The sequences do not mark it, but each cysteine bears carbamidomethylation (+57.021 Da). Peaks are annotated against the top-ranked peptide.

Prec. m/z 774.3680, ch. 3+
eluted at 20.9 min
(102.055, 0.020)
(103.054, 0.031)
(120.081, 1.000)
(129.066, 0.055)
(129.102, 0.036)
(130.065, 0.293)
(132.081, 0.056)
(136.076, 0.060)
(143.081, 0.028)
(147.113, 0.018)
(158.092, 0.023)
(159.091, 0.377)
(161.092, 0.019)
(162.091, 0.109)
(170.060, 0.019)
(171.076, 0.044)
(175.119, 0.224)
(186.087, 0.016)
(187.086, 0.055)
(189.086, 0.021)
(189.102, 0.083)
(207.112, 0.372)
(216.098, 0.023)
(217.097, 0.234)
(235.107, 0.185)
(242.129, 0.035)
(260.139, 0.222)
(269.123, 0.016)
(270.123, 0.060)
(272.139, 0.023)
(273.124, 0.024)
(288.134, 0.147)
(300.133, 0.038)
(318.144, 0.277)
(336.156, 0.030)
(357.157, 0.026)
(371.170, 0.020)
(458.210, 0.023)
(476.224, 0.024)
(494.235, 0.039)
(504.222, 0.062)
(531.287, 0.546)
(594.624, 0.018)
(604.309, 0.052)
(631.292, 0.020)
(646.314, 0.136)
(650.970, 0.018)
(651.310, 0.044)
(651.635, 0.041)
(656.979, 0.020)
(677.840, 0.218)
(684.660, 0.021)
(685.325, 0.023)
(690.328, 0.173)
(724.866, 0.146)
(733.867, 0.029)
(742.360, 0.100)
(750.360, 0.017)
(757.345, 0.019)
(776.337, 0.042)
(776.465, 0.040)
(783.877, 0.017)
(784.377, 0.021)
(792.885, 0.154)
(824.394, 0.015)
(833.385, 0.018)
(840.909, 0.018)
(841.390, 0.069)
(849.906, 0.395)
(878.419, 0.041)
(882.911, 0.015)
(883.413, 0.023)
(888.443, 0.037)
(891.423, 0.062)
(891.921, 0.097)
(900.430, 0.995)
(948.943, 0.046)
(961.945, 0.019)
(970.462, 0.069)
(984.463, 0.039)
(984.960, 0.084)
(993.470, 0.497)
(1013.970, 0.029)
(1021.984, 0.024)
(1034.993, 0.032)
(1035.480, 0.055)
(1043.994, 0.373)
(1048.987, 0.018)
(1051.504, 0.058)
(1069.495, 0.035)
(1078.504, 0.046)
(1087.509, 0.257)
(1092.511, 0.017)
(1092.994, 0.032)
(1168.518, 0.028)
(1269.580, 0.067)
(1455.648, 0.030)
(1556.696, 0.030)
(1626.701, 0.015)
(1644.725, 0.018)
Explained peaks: 175.119 [y(1) +R] | 531.287 [y(5)] | 646.314 [y(6) +D] | 888.443 [y(8) +LE] | 1051.504 [y(9) +Y] | 604.309 [y(10)^2 +R] | 677.840 [y(11)^2 +F] | 742.360 [y(12)^2 +E] | 792.885 [y(13)^2 +T] | 849.906 [y(14)^2 +N] | 900.430 [y(15)^2 +T] | 993.470 [y(16)^2 +W] | 1043.994 [y(17)^2 +T] | 1087.509 [y(18)^2 +S] | 235.107 [b(2) +FS] | 336.156 [b(3) +T] | 158.092 [y(1)-NH3] | 757.345 [y(7)-H2O] | 783.877 [y(13)-H2O^2] | 784.377 [y(13)-NH3^2] | 840.909 [y(14)-H2O^2] | 841.390 [y(14)-NH3^2] | 891.423 [y(15)-H2O^2] | 891.921 [y(15)-NH3^2] | 984.463 [y(16)-H2O^2] | 984.960 [y(16)-NH3^2] | 1034.993 [y(17)-H2O^2] | 1035.480 [y(17)-NH3^2] | 1078.504 [y(18)-H2O^2] | 217.097 [b(2)-H2O] | 318.144 [b(3)-H2O] | 504.222 [b(4)-H2O] | 207.112 [a(2)] | 161.092 [int ST-CO] | 171.076 [int ST-H2O] | 189.086 [int ST] | 216.098 [int TN] | 260.139 [int TW-CO] | 270.123 [int TW-H2O] | 288.134 [int TW] | 102.055 [Imm-E] | 120.081 [Imm-F] | 136.076 [Imm-Y] | 159.091 [Imm-W]
ID: FSTWTNTEFRYLEDGGLER (near certain)
Molecular formula: C104H149N27O34; Calculated mass: 2320.0760 Da; Precursor error: +2.6 ppm; Explained intensity: 77%; From protein: Epoxide hydrolase 1 (EPHX1, P07099); Species: Homo sapiens; Measured neutral mass: 2320.082 Da

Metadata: Sample: Homo sapiens. Proteins were digested with trypsin. Fragmented using HCD.